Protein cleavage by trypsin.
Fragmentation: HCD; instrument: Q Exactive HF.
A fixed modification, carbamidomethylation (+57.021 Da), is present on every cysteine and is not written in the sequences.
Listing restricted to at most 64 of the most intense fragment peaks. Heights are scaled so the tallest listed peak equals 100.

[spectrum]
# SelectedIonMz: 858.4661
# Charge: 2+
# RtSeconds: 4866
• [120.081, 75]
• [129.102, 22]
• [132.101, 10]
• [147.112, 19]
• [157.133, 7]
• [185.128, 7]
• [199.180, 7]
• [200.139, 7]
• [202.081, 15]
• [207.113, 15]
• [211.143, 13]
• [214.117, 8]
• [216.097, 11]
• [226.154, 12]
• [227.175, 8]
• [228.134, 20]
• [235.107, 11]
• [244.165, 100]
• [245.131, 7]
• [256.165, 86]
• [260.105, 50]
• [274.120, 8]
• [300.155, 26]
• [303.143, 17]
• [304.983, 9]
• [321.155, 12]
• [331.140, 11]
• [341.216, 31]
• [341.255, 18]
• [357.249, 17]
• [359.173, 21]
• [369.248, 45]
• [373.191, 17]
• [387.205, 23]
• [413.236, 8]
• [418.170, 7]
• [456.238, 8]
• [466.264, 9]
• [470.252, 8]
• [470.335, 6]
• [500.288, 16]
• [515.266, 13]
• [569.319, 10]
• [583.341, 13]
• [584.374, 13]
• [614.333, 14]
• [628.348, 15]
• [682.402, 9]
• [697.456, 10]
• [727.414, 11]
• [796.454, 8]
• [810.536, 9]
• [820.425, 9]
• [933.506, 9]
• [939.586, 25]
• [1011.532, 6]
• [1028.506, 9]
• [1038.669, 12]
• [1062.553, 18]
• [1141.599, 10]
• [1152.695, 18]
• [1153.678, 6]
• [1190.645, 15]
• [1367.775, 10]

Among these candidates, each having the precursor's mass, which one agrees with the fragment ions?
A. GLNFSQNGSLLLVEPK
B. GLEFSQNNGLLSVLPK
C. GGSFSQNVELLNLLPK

C: GGSFSQNVELLNLLPK.

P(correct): 99%
Annotation: 120.081 -> imm F; 129.102 -> y1-H2O; 147.112 -> y1; 202.081 -> b3; 226.154 -> y2-H2O; 244.165 -> y2; 331.140 -> b4-H2O; 341.216 -> internal LLN; 357.249 -> y3; 418.170 -> b5-H2O; 470.335 -> y4; 584.374 -> y5; 697.456 -> y6; 810.536 -> y7; 939.586 -> y8; 1152.695 -> y10; 1367.775 -> y12